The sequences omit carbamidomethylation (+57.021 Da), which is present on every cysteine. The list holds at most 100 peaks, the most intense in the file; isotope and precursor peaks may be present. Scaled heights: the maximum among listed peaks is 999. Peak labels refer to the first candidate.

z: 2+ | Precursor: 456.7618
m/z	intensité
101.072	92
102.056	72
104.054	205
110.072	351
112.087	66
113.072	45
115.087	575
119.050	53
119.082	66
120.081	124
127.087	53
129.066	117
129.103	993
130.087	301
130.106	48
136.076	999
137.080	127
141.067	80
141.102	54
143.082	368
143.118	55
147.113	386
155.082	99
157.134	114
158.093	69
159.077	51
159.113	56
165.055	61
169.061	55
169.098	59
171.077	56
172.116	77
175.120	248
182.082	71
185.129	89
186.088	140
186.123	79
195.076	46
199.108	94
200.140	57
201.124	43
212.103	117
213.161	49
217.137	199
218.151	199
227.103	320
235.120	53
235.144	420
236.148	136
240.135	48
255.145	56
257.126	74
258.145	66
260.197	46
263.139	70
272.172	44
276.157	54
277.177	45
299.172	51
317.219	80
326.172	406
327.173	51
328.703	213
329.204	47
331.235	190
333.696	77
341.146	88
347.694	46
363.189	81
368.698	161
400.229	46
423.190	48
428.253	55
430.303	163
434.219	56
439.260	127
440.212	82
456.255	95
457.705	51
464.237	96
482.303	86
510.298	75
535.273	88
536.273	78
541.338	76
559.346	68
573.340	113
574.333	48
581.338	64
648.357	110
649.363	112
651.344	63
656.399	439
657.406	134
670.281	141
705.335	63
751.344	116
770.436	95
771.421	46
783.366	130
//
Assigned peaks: y1 +K (147.113) | y2 +A (218.151) | y3 +L (331.235) | y4 +V (430.303) | y5 +E (559.346) | y6 +P (656.399) | y6++ (328.703) | y7 +N (770.436) | b2 +AA (143.082) | b3 +N (257.126) | y1-H2O (129.103) | y1-NH3 (130.087) | y2-H2O (200.140) | y2-NH3 (201.124) | y5-H2O (541.338) | a2 (115.087) | internal PEV (326.172) | internal NPE (341.146) | internal NPEV (440.212) | imm(E) (102.056) | y1-H2O 13C (130.106) | internal PEV 13C (327.173) | y6++ 13C (329.204) | y6 13C (657.406)
Candidate peptides:
#1 AANPEVLAK (99%)
Modifications: none
Chemical formula: C40H69N11O13
Matched intensity: 39%
Bonds covered: 7 of 8
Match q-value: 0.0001
Organism: Neurospora crassa
Order taken from the database: none

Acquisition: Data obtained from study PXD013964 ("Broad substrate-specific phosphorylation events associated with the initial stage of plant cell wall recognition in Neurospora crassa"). The sample is from Neurospora crassa. The sample: strain: FGSC 2489; genotype: wild type; medium: Vogel's salts, pre-grown on 2% sucrose; treatment: D-xylose; dose: 2 mM; time: 2 minute. The peptides result from digestion with trypsin. Analysis was carried out on Q Exactive.